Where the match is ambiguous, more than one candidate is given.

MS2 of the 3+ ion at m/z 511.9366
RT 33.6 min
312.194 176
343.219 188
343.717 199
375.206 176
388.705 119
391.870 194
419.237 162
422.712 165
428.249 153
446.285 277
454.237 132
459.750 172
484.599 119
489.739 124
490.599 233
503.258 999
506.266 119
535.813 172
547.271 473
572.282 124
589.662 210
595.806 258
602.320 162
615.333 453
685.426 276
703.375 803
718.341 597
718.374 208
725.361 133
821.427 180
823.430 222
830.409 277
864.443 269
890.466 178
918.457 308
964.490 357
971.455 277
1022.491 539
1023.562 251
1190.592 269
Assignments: none made
Match: unidentified

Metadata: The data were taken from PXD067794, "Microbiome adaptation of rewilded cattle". Sample origin: Bos taurus. Sample details: material: feces; setting: rewilded free-ranging herd, forest and coastal foraging; extract: microbial cell protein, in-gel tryptic digest. Digestion enzyme: trypsin. Note that the instrument was timsTOF Pro.